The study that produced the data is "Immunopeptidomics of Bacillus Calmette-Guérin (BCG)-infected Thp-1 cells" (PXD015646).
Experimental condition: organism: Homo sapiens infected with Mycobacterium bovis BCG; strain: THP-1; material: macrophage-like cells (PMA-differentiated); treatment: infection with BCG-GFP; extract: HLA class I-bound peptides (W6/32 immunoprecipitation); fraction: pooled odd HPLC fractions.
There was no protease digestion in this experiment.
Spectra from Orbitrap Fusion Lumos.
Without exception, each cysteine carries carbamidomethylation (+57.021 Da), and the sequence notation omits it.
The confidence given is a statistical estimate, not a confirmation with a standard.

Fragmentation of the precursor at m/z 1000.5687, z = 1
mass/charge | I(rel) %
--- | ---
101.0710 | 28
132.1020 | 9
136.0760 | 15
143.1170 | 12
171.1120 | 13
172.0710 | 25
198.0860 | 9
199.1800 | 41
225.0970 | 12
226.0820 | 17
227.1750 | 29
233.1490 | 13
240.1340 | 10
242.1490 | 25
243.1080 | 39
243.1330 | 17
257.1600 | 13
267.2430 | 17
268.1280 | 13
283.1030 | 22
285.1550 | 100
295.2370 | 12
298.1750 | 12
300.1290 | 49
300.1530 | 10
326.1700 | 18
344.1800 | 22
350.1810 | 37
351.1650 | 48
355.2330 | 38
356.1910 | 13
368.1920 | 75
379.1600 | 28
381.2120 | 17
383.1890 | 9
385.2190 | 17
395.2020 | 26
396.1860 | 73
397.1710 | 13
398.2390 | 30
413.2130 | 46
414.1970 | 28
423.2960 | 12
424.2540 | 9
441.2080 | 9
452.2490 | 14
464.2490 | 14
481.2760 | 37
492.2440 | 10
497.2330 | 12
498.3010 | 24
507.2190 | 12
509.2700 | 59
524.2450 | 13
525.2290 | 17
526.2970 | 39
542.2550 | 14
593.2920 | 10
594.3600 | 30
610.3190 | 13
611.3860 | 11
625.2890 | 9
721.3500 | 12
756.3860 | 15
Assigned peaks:
b3: 285.1550
b4-NH3: 396.1860
b5-NH3: 509.2700
b4: 413.2130
b5: 526.2970
QLL internal: 355.2330
imm(Q): 101.0710
b4-H2O: 395.2020
a5: 498.3010
y3-H2O: 344.1800
a4: 385.2190
y2: 233.1490
a3: 257.1600
y1: 132.1020
Proposed peptides:
1. NVAQLLETL: 0.65
2. ILQNGLETL: 0.25
Another sequence also explains some of the peaks.